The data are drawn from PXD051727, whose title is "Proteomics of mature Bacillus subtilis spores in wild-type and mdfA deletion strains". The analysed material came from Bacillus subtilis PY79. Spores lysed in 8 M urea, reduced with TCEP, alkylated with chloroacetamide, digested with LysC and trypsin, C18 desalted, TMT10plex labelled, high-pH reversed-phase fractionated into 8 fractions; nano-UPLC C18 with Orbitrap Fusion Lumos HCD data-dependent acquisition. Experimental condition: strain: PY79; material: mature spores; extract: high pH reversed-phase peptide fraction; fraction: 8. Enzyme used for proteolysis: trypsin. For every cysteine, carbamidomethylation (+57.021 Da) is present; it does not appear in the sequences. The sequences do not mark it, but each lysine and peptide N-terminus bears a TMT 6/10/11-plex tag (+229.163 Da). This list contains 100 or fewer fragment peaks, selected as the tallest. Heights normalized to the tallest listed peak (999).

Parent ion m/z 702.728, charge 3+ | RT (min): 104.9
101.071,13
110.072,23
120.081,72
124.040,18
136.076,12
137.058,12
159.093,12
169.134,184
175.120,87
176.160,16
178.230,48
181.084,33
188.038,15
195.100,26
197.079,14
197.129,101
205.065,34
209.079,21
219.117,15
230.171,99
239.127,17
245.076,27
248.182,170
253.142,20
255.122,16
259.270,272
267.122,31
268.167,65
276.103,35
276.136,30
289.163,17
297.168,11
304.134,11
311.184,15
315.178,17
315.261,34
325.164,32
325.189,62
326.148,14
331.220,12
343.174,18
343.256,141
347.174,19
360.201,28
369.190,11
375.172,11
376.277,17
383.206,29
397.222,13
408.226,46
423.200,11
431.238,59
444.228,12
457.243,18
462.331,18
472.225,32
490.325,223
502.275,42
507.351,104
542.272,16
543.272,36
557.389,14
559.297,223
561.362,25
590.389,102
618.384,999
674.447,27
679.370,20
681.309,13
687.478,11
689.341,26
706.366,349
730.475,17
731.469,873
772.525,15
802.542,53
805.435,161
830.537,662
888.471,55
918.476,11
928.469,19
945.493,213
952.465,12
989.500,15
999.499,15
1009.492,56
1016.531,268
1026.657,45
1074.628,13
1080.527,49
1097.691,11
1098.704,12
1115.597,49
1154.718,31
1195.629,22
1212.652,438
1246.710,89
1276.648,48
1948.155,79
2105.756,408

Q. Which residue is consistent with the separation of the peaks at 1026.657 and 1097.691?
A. gap=71.034; residue=alanine (A); residue mass=71.037

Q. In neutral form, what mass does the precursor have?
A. It is 2105.162 Da, since (m/z − 1.00728) × 3 gives that value.

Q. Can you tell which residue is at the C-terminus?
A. Arginine, R.

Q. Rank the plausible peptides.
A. LFQIVPVAGM(ox)VFGAAANR (0.99)

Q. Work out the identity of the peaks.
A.
ion	m/z
imm. Q	101.071
imm. F	120.081
VP-CO internal	169.134
y(1)	175.120
VP internal	197.129
GM(ox) internal	205.065
intact tag	230.171
PVA internal	268.167
AGM(ox) internal	276.103
FQ internal	276.136
y(2)	289.163
GM(ox)V internal	304.134
a(1)	315.261
PVAG internal	325.189
y(3)-NH3	343.174
b(1)	343.256
FGAA internal	347.174
y(3)	360.201
VAGM(ox) internal	375.172
y(4)	431.238
a(2)	462.331
PVAGM(ox) internal	472.225
b(2)	490.325
y(5)	502.275
y(6)-NH3	542.272
y(6)	559.297
a(3)	590.389
b(3)	618.384
y(7)-NH3	689.341
y(7)	706.366
b(4)	731.469
a(5)	802.542
y(8)	805.435
b(5)	830.537
y(9)-CH4SO	888.471
y(10)-CH4SO	945.493
y(9)	952.465
y(10)	1009.492
y(11)-CH4SO	1016.531
b(7)	1026.657
y(11)	1080.527
b(8)	1097.691
b(8) isotope	1098.704
y(12)-CH4SO	1115.597
b(9)	1154.718
y(13)-CH4SO	1212.652
y(13)	1276.648